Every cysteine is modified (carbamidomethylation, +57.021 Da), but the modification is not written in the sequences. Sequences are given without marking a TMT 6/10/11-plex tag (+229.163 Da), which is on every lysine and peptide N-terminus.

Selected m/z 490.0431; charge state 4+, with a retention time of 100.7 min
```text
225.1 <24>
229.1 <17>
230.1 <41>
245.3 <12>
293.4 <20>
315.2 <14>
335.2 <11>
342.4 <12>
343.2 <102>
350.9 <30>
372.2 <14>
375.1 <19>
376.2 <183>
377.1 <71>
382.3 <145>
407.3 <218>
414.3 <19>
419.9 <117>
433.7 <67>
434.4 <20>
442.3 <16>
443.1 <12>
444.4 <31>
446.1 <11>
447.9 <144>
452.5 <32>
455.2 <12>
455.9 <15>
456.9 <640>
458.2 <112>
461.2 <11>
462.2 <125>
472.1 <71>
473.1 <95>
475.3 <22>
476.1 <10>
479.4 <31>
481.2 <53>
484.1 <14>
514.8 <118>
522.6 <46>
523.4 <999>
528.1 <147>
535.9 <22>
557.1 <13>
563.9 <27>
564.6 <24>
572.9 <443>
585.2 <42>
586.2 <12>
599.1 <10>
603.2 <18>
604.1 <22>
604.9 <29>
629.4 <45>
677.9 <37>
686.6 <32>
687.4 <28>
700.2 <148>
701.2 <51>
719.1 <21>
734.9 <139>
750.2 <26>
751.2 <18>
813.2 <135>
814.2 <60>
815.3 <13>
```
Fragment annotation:
  376.2 y1
  523.4 y7(2+)
  572.9 y8(2+)
  382.3 y8(3+)
  629.4 y9(2+)
  419.9 y9(3+)
  686.6 y10(2+)
  458.2 y10(3+)
  472.1 b2
  700.2 b4
  813.2 b5
  407.3 b5(2+)
  456.9 b6(2+)
  734.9 b11(2+)
  447.9 b6-H2O(2+)
  514.8 y7-NH3(2+) or y7-H2O(2+)
  701.2 b4 isotope
  814.2 b5 isotope
Top candidate: ELLDLVASHFNLK
Match confidence: very high
Mods: only the fixed ones
Molecular formula: C85[13C]8H151N19[15N]2O24
Mass error: -0.9 ppm
Cleavages seen: 7 of 12
Measured neutral mass: 1956.143 Da
Order taken from the database: E1-L2, A7-N11

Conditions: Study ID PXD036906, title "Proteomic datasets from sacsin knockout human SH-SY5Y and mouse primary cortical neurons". In terms of species, the sample is from Mus musculus. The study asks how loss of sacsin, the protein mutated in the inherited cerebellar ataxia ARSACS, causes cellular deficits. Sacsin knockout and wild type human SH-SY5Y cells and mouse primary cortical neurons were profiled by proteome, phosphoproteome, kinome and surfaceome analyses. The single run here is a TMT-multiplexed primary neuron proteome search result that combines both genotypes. The peptides come from proteins digested with trypsin. Fragmentation method: CID. Fragment masses are of low resolution, good to about 0.5 m/z.